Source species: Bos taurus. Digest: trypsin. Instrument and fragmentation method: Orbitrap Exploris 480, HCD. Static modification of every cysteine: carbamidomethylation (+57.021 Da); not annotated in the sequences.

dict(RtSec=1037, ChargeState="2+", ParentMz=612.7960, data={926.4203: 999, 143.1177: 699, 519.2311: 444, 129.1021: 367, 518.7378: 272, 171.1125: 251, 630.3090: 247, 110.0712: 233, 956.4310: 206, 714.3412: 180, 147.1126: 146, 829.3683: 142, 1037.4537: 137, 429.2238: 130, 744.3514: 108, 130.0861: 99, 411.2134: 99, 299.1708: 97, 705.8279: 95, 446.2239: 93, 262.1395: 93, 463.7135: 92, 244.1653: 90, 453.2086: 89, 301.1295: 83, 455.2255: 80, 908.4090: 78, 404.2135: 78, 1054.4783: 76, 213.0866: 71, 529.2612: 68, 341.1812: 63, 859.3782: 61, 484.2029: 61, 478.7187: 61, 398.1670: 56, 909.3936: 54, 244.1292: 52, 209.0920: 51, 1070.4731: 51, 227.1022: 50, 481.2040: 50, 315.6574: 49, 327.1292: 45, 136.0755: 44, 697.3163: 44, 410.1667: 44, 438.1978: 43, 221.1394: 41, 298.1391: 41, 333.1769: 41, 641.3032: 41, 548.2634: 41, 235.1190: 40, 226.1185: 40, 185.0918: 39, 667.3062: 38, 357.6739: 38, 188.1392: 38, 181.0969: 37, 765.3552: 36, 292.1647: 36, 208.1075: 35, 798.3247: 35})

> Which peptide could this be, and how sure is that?
VAQNTYTNADK
Match probability: 0.99

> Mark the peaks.
129.1021 -> y1-H2O, 130.0861 -> y1-NH3, 136.0755 -> immonium Y, 143.1177 -> a2, 147.1126 -> y1, 171.1125 -> b2, 244.1292 -> y2-H2O, 262.1395 -> y2, 299.1708 -> b3, 333.1769 -> y3, 463.7135 -> y8²⁺, 518.7378 -> y9-H2O²⁺, 519.2311 -> y9-NH3²⁺, 548.2634 -> y5, 908.4090 -> y8-H2O, 909.3936 -> y8-NH3, 926.4203 -> y8, 1037.4537 -> y9-NH3, 1054.4783 -> y9

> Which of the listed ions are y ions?
y1, y2, y3, y5, y8 and y9.

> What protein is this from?
non-specific serine/threonine protein kinase (TRIO, A0AAA9RWB8), residues 621 to 631; it is shared, with other genes numbering 1.

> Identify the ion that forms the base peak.
Peak m/z 926.4203 -> y8: the last 8 residues (NTYTNADK), charge 1+.

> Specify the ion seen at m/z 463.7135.
That's y8²⁺ at m/z 463.7135, in other words the last 8 residues (NTYTNADK), charge 2+.